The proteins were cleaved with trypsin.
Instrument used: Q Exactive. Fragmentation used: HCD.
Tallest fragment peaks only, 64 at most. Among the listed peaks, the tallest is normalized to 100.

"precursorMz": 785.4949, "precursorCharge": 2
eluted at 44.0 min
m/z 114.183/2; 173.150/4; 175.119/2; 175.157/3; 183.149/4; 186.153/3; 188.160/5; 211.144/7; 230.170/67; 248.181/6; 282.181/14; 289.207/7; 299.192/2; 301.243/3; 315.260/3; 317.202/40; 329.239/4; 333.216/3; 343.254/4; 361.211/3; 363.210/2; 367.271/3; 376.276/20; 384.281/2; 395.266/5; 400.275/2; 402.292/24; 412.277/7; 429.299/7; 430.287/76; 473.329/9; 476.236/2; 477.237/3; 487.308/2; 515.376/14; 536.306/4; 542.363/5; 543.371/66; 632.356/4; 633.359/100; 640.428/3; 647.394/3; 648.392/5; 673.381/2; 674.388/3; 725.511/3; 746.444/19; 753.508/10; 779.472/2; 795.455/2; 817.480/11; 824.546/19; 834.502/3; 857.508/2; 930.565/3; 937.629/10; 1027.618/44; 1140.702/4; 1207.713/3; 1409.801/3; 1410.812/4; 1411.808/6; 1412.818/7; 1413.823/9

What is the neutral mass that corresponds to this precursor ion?
1568.975 Da, found by subtracting 1.00728 from the m/z and multiplying the difference by 2.

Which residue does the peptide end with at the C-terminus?
K = lysine.

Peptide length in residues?
It has 10 residues.

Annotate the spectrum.
- 376.276: y1+ +K(tmt)
- 536.306: y2+ +C(cam)
- 633.359: y3+ +P
- 746.444: y4+ +L
- 817.480: y5+ +A
- 930.565: y6+ +L
- 1027.618: y7+ +P
- 1140.702: y8+ +I
- 317.202: b1+ +(tmt)-S
- 430.287: b2+ +I
- 543.371: b3+ +I
- 640.428: b4+ +P
- 753.508: b5+ +L
- 824.546: b6+ +A
- 937.629: b7+ +L
- 412.277: b2-H2O+
- 289.207: a1+
- 402.292: a2+
- 515.376: a3+
- 725.511: a5+
- 183.149: internal IP-CO
- 211.144: internal IP
- 282.181: internal PLA
- 395.266: internal IPLA
- 230.170: cleaved tag

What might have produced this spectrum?
(tmt)-SIIPLALPC(cam)K(tmt) 0.99

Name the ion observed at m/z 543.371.
The ion at m/z 543.371 is b3+, corresponding to the first 3 residues (SII), charge 1+.

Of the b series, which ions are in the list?
b1, b2, b3, b4, b5, b6 and b7.